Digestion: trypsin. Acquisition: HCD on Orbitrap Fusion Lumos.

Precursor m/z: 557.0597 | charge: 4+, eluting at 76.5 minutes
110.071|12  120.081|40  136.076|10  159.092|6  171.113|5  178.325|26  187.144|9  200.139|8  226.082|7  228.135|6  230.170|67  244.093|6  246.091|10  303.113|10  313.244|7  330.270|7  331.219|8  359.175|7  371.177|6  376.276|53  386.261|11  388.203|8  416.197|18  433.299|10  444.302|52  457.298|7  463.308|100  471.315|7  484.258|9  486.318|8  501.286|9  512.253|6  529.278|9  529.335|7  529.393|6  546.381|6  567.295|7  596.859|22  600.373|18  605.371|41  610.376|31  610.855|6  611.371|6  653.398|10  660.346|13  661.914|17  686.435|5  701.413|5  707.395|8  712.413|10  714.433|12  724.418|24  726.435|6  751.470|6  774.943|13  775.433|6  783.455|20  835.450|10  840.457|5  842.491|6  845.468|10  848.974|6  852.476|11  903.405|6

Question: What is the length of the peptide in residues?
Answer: 15 residues.

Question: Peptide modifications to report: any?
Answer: Yes, the peptide carries a TMT 6/10/11-plex tag on K10 and a TMT 6/10/11-plex tag on K15.

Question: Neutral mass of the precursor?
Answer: It comes to 2224.210 Da, via (m/z − 1.00728) × 4.

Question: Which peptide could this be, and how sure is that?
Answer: LGMNLMNELK(tmt)QNFSK(tmt)
Confidence: 99%

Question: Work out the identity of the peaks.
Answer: 463.308 y2 | 230.170 whole tag | 376.276 y1 | 605.371 y6++ | 120.081 Imm-F | 610.376 y3 | 724.418 y4 | 596.859 y6-NH3++ | 783.455 y9++ | 416.197 b4 | 661.914 y7++ | 774.943 y9-NH3++ | 714.433 internal NELK(tmt) | 852.476 y5 | 246.091 internal MN | 835.450 y5-NH3 | 653.398 y7-NH3++ | 303.113 internal GMN | 529.278 b5 | 501.286 a5 | 388.203 a4 | 200.139 internal NL-CO | 707.395 y4-NH3 | 226.082 internal NE-H2O | 359.175 internal MNL | 848.974 y10++ | 512.253 b5-NH3 | 726.435 y8++ | 903.405 b8 | 244.093 internal NE | 228.135 internal NL | 171.113 b2 | 840.457 y10-NH3++